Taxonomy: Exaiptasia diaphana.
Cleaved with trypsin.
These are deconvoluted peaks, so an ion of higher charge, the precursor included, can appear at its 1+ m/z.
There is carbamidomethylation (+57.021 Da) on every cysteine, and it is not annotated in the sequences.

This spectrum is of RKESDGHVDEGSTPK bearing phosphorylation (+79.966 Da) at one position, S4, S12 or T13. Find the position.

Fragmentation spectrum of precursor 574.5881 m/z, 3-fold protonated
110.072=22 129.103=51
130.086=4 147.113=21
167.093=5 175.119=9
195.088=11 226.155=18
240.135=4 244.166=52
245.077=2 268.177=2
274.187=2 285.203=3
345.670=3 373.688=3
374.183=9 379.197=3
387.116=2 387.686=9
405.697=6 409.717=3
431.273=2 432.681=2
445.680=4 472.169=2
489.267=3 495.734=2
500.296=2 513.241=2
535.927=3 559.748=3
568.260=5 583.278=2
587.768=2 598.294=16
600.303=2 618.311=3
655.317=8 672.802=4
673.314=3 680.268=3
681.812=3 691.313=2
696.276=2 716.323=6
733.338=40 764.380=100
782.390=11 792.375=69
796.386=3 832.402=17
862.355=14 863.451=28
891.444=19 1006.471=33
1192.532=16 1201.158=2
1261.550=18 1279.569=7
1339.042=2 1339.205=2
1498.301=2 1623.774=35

Putting the modification on S4 matches b7^2 at 445.680, y7 at 733.338 and y8 at 832.402; putting it on S12 does not. b7^2 at 445.680, y7 at 733.338 and y8 at 832.402 will fit S4 but will not fit T13. The modified site is S4, giving RKES(+79.97)DGHVDEGSTPK.

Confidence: firm, 99%
Peak identities: 792.375 is b7-H3PO4, 244.166 is y2, 129.103 is y1-H2O, 733.338 is y7, 1006.471 is b9-H3PO4, 110.072 is Imm-H, 147.113 is y1, 891.444 is b8-H3PO4, 226.155 is y2-H2O, 832.402 is y8, 598.294 is b5-H3PO4, 1192.532 is b11-H3PO4, 195.088 is internal GH, 655.317 is b6-H3PO4, 1279.569 is b12-H3PO4, 167.093 is internal GH-CO, 568.260 is b10-H3PO4^2, 130.086 is y1-NH3, 445.680 is b7^2, 618.311 is y6, 285.203 is b2, 489.267 is y5, 680.268 is b12-H2O^2, 600.303 is y6-H2O, 245.077 is internal DE, 268.177 is b2-NH3, 696.276 is b5